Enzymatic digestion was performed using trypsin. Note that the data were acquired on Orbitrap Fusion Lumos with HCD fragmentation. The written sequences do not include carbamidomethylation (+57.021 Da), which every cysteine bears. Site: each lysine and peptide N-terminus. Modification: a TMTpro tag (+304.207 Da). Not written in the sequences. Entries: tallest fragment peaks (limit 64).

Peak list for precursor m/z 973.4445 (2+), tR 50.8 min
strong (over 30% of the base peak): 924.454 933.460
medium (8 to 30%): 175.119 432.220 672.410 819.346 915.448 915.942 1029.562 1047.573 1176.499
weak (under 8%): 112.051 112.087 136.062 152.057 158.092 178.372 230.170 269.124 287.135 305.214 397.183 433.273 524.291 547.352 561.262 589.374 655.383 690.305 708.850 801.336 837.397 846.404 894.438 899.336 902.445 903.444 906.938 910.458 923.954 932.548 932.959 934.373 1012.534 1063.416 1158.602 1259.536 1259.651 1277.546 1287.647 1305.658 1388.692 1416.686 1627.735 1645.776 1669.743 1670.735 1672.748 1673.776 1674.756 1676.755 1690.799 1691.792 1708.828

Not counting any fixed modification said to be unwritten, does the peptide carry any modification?
Modified: yes (phosphorylation on T3).

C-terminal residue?
Arginine, i.e. R.

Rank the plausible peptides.
#1 QRT(+79.97)LEDEEEQER | 0.99

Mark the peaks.
- y1, 175.119
- y3, 432.220
- y4, 561.262
- y5, 690.305
- y6, 819.346
- y7, 934.373
- y8, 1063.416
- y9, 1176.499
- b1, 433.273
- b2, 589.374
- y1-NH3, 158.092
- y2-NH3, 287.135
- y6-H2O, 801.336
- y10-H3PO4, 1259.536
- b3-H3PO4, 672.410
- b6-H3PO4, 1029.562
- b7-H3PO4, 1158.602
- b8-H3PO4, 1287.647
- b9-H3PO4, 1416.686
- b9-H3PO4 2+, 708.850
- b11-H3PO4 2+, 837.397
- parent-H3PO4 2+, 924.454
- imm(R-NH3), 112.087
- cleaved tag, 305.214

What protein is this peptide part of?
Ladinin-1 (Lad1, P57016), residues 17 to 28.

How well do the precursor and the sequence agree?
Taking 973.4448 as the calculated m/z, the error equals -0.3 ppm.

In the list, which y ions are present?
y1, y3, y4, y5, y6, y7, y8 and y9.